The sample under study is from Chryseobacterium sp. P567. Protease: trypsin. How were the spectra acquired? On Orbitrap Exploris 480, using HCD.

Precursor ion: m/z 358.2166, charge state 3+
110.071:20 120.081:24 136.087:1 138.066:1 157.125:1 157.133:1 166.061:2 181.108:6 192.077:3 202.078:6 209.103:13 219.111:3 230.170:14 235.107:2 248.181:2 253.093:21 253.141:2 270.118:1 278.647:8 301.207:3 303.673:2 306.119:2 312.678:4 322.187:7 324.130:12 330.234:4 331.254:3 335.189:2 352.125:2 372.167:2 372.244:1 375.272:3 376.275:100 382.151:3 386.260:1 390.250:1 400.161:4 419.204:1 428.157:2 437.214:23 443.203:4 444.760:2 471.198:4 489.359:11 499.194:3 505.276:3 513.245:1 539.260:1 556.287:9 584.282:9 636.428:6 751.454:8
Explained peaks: 376.275 y1, 489.359 y2, 636.428 y3, 751.454 y4, 444.760 y5^2, 322.187 b3, 437.214 b4, 219.111 b4^2, 584.282 b5, 419.204 b4-H2O, 157.133 a2, 556.287 a5, 181.108 internal AH-CO, 209.103 internal AH, 253.093 internal HD, 324.130 internal AHD, 400.161 internal HDF, 471.198 internal AHDF, 513.245 internal HDFI, 110.071 immonium H, 120.081 immonium F, 230.170 whole tag
Peptide: LAHDFIK[TMT6plex]
ID confidence: confident
Modified residues: a TMT 6/10/11-plex tag on K7; Formula: C48[13C]4H82N11[15N]O12; Theoretical neutral mass: 1071.6280 Da; Error: +0.0 ppm; Explained intensity: 80%; Measured neutral mass: 1071.628 Da